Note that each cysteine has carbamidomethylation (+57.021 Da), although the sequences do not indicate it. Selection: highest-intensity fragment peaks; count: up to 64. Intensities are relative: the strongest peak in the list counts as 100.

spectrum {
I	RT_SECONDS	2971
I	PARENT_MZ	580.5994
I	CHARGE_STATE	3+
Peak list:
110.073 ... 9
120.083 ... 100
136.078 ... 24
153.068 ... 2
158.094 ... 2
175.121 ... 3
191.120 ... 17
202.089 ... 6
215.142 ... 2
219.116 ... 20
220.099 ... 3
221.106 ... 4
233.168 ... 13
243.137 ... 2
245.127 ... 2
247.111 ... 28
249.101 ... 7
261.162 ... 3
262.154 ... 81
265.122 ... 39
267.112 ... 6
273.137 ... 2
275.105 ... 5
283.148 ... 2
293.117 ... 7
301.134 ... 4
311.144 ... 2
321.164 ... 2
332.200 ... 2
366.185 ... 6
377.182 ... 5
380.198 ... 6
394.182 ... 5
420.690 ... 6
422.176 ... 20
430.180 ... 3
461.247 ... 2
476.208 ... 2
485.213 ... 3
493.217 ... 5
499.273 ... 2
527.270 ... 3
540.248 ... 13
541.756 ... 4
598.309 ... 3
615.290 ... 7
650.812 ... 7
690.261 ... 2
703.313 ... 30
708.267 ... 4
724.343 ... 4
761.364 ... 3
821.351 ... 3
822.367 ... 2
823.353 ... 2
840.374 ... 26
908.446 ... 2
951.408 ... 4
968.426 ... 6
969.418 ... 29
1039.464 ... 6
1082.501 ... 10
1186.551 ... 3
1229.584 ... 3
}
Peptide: EYFAFIEHYYDSR (99%)
Calculated monoisotopic mass: 1738.7627 Da
Precursor error: +7.8 ppm
Cleavages seen: 11 of 12
Organism: Homo sapiens
Stretches of unproven order: E1-Y2
Peak annotations:
110.07  imm. H
120.08  imm. F
136.08  imm. Y
158.09  y1-NH3
175.12  y1
191.12  FA-CO internal
215.14  IE-CO internal
219.12  FA internal
233.17  FI-CO internal
243.14  IE internal
245.13  y2-NH3
249.10  EH-H2O internal
261.16  FI internal
262.15  y2
265.12  a2
267.11  EH internal
273.14  HY-CO internal
275.11  b2-H2O
283.15  YF-CO internal
293.12  b2
301.13  HY internal
311.14  YF internal
332.20  AFI internal
366.19  FAF internal
377.18  y3
380.20  IEH internal
420.69  y6++
422.18  b3-H2O
430.18  EHY internal
461.25  AFIE internal
476.21  y7-H2O++
485.21  y7++
493.22  b4-H2O
527.27  FIEH internal
540.25  y4
541.76  y8++
615.29  y9++
650.81  y10++
703.31  y5
724.34  y11++
822.37  y6-H2O
823.35  y6-NH3
840.37  y6
951.41  y7-H2O
969.42  y7
1082.50  y8
1229.58  y9

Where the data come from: Sampled organism(s): Homo sapiens. Digest: trypsin. Peptides were fragmented with HCD.